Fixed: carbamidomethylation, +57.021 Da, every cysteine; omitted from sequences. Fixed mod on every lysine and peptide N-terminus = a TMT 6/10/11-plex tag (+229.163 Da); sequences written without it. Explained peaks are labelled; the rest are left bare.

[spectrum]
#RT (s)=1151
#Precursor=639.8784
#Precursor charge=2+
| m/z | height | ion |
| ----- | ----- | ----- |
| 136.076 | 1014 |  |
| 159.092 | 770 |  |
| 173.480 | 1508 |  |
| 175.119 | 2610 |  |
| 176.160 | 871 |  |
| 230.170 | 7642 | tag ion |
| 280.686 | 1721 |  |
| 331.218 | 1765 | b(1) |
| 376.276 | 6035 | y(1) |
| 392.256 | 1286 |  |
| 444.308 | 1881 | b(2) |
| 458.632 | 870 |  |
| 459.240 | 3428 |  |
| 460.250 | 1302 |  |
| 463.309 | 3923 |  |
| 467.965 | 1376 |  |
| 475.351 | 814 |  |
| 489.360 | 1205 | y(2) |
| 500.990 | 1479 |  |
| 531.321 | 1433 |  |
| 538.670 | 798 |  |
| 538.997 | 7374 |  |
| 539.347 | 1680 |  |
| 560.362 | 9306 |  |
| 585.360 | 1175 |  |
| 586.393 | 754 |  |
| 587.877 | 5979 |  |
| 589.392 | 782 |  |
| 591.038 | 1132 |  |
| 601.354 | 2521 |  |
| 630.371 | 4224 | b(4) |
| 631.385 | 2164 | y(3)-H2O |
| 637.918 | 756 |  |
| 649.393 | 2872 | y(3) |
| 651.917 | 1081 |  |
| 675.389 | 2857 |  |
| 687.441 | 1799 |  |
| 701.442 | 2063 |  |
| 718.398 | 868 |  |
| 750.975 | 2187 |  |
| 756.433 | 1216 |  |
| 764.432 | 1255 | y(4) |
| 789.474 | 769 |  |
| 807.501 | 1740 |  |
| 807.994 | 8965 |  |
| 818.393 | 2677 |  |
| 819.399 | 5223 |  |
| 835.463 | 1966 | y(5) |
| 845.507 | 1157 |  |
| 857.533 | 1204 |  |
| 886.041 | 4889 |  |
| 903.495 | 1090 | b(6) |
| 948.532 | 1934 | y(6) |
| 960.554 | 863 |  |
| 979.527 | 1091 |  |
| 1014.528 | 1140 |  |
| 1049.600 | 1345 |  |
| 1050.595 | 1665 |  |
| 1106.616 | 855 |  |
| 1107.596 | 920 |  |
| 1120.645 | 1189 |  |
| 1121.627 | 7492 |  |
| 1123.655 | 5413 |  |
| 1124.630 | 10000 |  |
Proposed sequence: TLADCLK
Certainty: 99%
Mods: only the fixed ones; Monoisotopic mass: 1277.7419 Da; Mass error: +0.3 ppm; Share of listed intensity explained: 21%; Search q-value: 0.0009; Source protein: Eukaryotic translation initiation factor 3 subunit K (CHLRE_12g515650v5, A8JHW7); Position in protein: 148-154; Order taken from the database: none

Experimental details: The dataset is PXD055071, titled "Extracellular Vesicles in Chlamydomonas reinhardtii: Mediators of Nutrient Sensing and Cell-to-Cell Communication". Species sampled: Chlamydomonas reinhardtii. Experimental condition: material: extracellular vesicles from culture medium. Cleavage enzyme: trypsin. These are HCD spectra acquired on Orbitrap Fusion.